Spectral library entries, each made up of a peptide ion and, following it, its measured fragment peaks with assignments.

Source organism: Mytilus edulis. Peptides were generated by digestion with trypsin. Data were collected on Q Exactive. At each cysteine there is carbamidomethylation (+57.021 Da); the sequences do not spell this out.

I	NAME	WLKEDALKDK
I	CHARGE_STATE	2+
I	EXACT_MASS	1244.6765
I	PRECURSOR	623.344
#mz,relative abundance,Ion
86.0964,20,immonium L/I
129.1018,100,y_1-H2O
130.0648,19,
130.0859,9,y_1-NH3
132.0803,10,
147.1122,21,y_1
159.0760,16,
159.0910,52,immonium W
170.0592,13,
187.0856,9,
200.1424,22,
230.1125,24,
242.1849,12,internal LK
243.1477,9,
244.1275,9,y_2-H2O
255.1480,39,
262.1383,35,y_2
272.1746,78,a_2
283.1429,10,
300.1708,10,b_2
316.1130,9,internal EDA
343.1958,9,
390.2325,19,y_3
465.2490,8,y_8-NH3^2+
473.7629,23,y_8^2+
503.3174,9,y_4
530.3017,14,y_9^2+
557.2915,19,
574.3544,20,y_5
600.8328,8,
672.3190,10,
685.3807,13,
689.3784,20,y_6
774.3934,9,
791.4249,13,
800.4090,16,y_7-H2O
818.4229,46,y_7
904.5061,20,
946.5157,80,y_8
1059.6010,24,y_9
Estimated confidence: 99%

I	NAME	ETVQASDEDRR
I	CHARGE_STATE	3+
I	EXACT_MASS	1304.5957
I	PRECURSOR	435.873
#mz,relative abundance,Ion
101.0711,21,immonium Q
102.0550,13,a_1
110.0715,11,
112.0871,9,immonium R-NH3
117.1022,10,
124.0392,30,
129.1023,20,
136.0755,9,
140.0704,34,
147.1124,10,
155.0812,12,
158.0810,8,
166.1135,52,y_2^2+
173.1283,16,
175.1188,39,y_1
185.0919,19,
195.0770,10,
203.1022,11,a_2
213.0868,20,b_2-H2O
223.6268,15,y_3^2+
228.1342,14,internal VQ
266.1489,15,
288.1482,37,y_4^2+
294.1442,9,
314.1940,9,y_2-NH3
320.1488,12,
331.2194,29,y_2
389.1777,39,y_6^2+
424.6960,91,y_7^2+
471.2081,16,
479.7200,22,y_8-H2O^2+
480.2127,100,y_8-NH3^2+
488.7249,49,y_8^2+
520.7418,10,
538.2599,37,y_9^2+
550.8022,8,
558.2649,9,y_4-NH3
673.2890,10,y_5-NH3
760.3182,11,y_6-NH3
831.3571,8,y_7-NH3
Estimated confidence: 99%

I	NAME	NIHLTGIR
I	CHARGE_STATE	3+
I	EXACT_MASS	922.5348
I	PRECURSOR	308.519
#mz,relative abundance,Ion
69.0703,9,
70.0655,19,
72.0812,19,
74.0604,24,immonium T
84.0810,20,
86.0967,100,immonium L/I
87.0555,12,a_1
88.0395,17,
110.0712,51,immonium H
120.0806,23,
129.1020,16,
130.0861,7,
136.0754,26,
141.1019,14,
143.1176,14,
147.1125,11,
158.0920,11,y_1-NH3
175.1186,63,y_1
177.1021,10,
201.1231,12,
204.1337,14,
207.1156,11,
223.1548,9,internal IH-CO
233.1391,8,
234.1224,8,
251.1499,19,internal IH
261.1337,7,
276.1667,8,
288.2023,37,y_2
303.1443,12,
306.1556,23,
324.2023,9,
331.1393,22,
339.7052,10,y_6-H2O^2+
345.2240,69,y_3
348.7103,16,y_6^2+
413.2245,9,
446.2708,18,y_4
559.3561,20,y_5
569.3389,7,
Estimated confidence: 99%

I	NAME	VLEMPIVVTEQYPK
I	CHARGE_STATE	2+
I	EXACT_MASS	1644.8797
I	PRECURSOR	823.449
#mz,relative abundance,Ion
120.0803,23,
129.1018,23,y_1-H2O
130.0858,9,y_1-NH3
136.0752,18,immonium Y
147.1120,21,y_1
157.1330,10,
159.0913,32,
175.1183,16,
183.1479,39,internal PI-CO
185.1279,20,
185.1642,90,a_2
211.1436,28,internal PI
213.1589,100,b_2
243.1341,18,internal LE
244.1635,29,y_2
260.1057,10,
298.2117,10,
310.2109,31,internal PIV
342.2018,89,b_3
359.1526,16,internal TEQ
407.2280,10,y_3
409.2792,9,internal PIVV
535.2831,17,y_4
543.3120,10,
587.3283,8,y_10^2+
630.3412,16,
664.3266,9,y_5
765.3743,30,y_6
767.4193,9,
814.4061,49,
864.4445,38,y_7
865.4374,10,
878.4058,44,
888.4749,10,
899.4887,20,
930.4825,19,
943.4388,8,
963.5079,54,y_8
1173.6483,82,y_10
1434.7273,10,
Estimated confidence: 99%

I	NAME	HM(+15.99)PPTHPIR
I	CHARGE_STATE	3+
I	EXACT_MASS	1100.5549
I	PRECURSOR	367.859
#mz,relative abundance,Ion
82.0530,3,
83.0608,3,
93.0452,3,
110.0715,100,immonium H
111.0555,2,
138.0663,2,
148.0869,2,
153.1023,2,
175.1189,18,y_1
181.0971,2,
183.1492,6,internal PI-CO
193.1083,13,
193.1314,7,y_3^2+
204.0767,11,
211.1440,3,internal PI
221.1033,11,b_2-CH4SO
226.1094,3,
261.6607,6,y_4^2+
271.1761,2,y_2-NH3
278.1496,6,internal PPT-H2O
285.1015,19,b_2
288.2027,5,y_2
296.1600,7,internal PPT
298.1878,2,
312.1846,2,y_5^2+
318.1554,3,b_3-CH4SO
345.1631,2,
346.5262,5,parent-CH4SO^3+
360.7111,8,y_6^2+
385.2556,54,y_3
405.2248,2,
409.2374,16,y_7^2+
450.7572,3,
498.2463,3,
516.2554,4,b_5-CH4SO
522.3149,9,y_4
562.2446,3,b_5-H2O
580.2538,3,b_5
623.3626,5,y_5
720.4149,15,y_6
Estimated confidence: 99%

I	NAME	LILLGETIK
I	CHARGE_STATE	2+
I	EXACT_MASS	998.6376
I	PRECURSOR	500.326
#mz,relative abundance,Ion
70.0654,24,
72.0810,36,
84.0808,6,immonium K-NH3
86.0965,100,immonium L/I
110.0711,4,
120.0803,9,
129.1017,7,y_1-H2O
130.0857,3,y_1-NH3
136.0753,7,
143.1172,18,internal LG-CO
147.1121,7,y_1
159.0906,4,
171.1120,19,internal LG
175.1180,7,
183.1486,14,
199.1796,57,a_2
211.1429,6,
225.1588,3,
227.1743,28,b_2
260.1947,4,y_2
270.1067,4,internal GET-H2O
288.1180,5,internal GET
318.1212,3,
335.1474,3,
340.2576,3,b_3
343.2360,3,y_3-H2O
361.2422,7,y_3
366.1848,15,
383.1901,4,
401.2014,5,internal LGET
496.2745,5,
504.2007,4,
514.2878,3,
521.2270,24,
547.3063,17,y_5
634.3102,21,
660.3904,15,y_6
714.3364,3,
731.3620,63,
773.4728,33,y_7
Estimated confidence: 99%